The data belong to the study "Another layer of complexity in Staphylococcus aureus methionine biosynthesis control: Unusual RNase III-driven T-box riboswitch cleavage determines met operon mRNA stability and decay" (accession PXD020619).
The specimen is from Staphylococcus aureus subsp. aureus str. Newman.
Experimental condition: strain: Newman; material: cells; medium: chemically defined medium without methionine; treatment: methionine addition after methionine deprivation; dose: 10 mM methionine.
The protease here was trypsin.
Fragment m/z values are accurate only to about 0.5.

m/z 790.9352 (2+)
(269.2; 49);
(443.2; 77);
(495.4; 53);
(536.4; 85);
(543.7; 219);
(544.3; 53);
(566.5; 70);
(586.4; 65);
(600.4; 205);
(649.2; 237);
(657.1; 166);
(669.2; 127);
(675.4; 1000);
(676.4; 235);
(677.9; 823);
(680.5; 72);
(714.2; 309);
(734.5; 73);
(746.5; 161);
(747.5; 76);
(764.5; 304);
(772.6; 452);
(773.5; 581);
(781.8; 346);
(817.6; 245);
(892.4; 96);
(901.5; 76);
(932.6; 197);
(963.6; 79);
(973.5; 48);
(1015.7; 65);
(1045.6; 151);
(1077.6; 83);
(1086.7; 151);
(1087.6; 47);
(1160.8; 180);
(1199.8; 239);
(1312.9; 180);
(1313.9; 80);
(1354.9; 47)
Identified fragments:
269.2 → y2 +NK[Label:13C(6)15N(2)]
495.4 → y4 +LL
566.5 → y5 +A
680.5 → y6 +N
817.6 → y7 +H
932.6 → y8 +D
1045.6 → y9 +I
1160.8 → y10 +D
1354.9 → y12 +GH
677.9 → y12(2+)
734.5 → y13(2+) +I
536.4 → b5
764.5 → b7 +ID
901.5 → b8 +H
1015.7 → b9 +N
1086.7 → b10 +A
1199.8 → b11 +L
600.4 → b11(2+)
1312.9 → b12 +L
657.1 → b12(2+)
714.2 → b13(2+) +N
669.2 → y12-18(2+)
746.5 → b7-18
781.8 → p-18(2+)
1087.6 → b10 isotope
1313.9 → b12 isotope
Sequences that fit:
#1 LIGHDIDHNALLNK[Label:13C(6)15N(2)], probability 0.99
Modified residues: a heavy SILAC label on K14
Molecular formula: C63[13C]6H113N19[15N]2O21
Calculated mass: 1579.8562 Da
Bonds covered: 12 of 13
Species: Staphylococcus aureus
Neutral mass: 1579.856 Da
Order taken from the database: G3-H4